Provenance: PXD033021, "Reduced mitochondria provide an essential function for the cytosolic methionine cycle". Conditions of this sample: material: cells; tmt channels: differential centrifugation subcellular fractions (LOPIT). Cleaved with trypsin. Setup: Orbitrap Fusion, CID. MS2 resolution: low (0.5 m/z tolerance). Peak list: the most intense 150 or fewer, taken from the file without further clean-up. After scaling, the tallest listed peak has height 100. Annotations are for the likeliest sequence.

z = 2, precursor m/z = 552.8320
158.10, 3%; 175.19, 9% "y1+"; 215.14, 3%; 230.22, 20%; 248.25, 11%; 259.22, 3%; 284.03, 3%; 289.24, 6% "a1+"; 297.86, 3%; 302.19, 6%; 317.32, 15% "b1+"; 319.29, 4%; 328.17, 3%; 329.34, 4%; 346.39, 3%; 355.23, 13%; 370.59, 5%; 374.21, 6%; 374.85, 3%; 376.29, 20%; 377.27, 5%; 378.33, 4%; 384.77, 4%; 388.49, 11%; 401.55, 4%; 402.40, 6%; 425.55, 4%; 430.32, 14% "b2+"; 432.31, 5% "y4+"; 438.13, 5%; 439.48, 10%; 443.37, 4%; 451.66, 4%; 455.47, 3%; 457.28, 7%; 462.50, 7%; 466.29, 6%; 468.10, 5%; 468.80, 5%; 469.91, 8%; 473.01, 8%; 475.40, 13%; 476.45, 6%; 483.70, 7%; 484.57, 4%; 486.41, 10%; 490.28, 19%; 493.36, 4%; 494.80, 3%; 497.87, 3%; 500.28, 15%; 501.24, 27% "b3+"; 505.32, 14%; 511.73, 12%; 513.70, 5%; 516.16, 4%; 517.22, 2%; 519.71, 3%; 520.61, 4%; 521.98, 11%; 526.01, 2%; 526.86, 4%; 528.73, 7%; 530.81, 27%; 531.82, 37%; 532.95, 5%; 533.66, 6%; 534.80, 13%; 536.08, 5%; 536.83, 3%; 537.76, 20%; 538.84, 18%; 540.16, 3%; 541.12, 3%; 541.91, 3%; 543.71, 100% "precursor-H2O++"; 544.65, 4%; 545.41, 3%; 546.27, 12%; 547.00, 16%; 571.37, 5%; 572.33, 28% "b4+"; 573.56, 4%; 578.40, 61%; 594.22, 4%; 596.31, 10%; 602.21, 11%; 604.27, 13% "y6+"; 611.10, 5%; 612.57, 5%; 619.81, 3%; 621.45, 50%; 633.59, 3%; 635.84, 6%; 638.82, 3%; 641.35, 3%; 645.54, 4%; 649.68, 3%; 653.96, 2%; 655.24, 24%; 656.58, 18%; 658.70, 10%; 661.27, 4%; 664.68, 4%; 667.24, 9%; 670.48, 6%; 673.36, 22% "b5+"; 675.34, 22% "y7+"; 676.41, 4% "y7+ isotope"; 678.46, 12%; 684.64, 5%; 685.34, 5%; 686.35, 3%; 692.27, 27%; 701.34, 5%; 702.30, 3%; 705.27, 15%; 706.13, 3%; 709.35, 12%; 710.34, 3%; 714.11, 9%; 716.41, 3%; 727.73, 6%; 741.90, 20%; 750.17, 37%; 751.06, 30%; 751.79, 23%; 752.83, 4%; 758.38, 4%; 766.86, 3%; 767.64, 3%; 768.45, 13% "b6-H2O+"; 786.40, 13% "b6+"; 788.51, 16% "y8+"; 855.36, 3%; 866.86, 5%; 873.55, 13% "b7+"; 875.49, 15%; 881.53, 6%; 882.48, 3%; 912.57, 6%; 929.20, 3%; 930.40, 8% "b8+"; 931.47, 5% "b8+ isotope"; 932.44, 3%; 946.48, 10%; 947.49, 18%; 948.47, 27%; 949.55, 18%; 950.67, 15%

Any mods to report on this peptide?
Yes. Modification(s): a TMT 6/10/11-plex tag on the N-terminus.

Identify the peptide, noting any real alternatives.
[+229.1629]-SLAATLSGR, 0.99

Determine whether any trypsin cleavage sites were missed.
It has none.

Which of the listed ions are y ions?
y1, y4, y6, y7 and y8.